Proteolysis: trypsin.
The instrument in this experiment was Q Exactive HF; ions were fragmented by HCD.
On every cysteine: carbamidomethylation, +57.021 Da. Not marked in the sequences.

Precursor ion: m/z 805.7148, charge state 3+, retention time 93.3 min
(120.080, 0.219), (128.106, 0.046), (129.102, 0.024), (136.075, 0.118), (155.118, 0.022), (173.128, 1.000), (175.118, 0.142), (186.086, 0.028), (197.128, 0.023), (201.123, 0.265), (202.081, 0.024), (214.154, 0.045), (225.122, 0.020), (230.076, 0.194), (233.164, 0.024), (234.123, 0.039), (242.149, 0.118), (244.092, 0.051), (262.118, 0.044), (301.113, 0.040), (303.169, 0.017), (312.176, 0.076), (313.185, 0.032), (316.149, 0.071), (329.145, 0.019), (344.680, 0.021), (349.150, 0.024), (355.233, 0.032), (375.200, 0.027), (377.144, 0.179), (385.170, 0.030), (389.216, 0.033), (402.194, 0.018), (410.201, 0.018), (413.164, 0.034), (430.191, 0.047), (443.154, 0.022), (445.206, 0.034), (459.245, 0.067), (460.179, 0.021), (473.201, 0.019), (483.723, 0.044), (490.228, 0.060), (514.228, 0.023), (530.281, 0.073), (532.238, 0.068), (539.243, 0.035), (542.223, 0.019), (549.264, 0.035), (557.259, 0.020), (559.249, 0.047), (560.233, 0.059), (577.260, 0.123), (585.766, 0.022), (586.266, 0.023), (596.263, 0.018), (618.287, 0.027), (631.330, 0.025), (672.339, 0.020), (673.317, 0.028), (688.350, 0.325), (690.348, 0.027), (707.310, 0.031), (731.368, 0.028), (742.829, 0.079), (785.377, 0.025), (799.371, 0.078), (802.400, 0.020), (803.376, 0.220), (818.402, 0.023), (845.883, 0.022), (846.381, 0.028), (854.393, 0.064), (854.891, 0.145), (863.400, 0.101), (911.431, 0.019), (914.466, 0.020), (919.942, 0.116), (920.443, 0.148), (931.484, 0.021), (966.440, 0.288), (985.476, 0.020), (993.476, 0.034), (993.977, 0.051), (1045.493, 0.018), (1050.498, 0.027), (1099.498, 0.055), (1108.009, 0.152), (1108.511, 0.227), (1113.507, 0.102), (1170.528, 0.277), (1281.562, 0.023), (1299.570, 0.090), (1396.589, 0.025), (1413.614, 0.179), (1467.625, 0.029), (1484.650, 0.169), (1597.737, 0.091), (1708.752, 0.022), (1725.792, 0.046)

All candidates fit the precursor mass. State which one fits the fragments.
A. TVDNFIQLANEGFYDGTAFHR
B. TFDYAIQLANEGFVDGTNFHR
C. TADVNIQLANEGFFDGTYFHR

A
Tally of matched b and y ions: 35 for A, 5 for B and 3 for C.

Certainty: almost certain
Peak labels:
y1 175.118
y2 312.176
y3 459.245
y4 530.281
y5 631.330
y6 688.350
y6++ 344.680
y7 803.376
y7++ 402.194
y8 966.440
y8++ 483.723
y9 1113.507
y9++ 557.259
y10 1170.528
y10++ 585.766
y11 1299.570
y12 1413.614
y12++ 707.310
y13 1484.650
y13++ 742.829
y14 1597.737
y14++ 799.371
y15 1725.792
y15++ 863.400
y16++ 919.942
y17++ 993.476
y18++ 1050.498
y19++ 1108.009
b2 201.123
b3 316.149
b4 430.191
b5 577.260
b6 690.348
b7 818.402
b8 931.484
y11-H2O 1281.562
y12-NH3 1396.589
y13-NH3 1467.625
y15-NH3 1708.752
y15-H2O++ 854.393
y15-NH3++ 854.891
y16-NH3++ 911.431
y19-NH3++ 1099.498
b4-NH3 413.164
b5-H2O 559.249
b5-NH3 560.233
b6-H2O 672.339
b6-NH3 673.317
b8-NH3 914.466
a2 173.128
a5 549.264
AN internal 186.086
DN-CO internal 202.081
IQ-CO internal 214.154
DN internal 230.076
NF-CO internal 234.123
IQ internal 242.149
NE internal 244.092
NF internal 262.118
NEG internal 301.113
QLA internal 313.185
VDN internal 329.145
IQL internal 355.233
NFI internal 375.200
DNF internal 377.144
FIQ internal 389.216
DNFI internal 490.228
immonium F 120.080
immonium Y 136.075
y10++ iso1 586.266
y16++ iso1 920.443
y17++ iso1 993.977
y19++ iso1 1108.511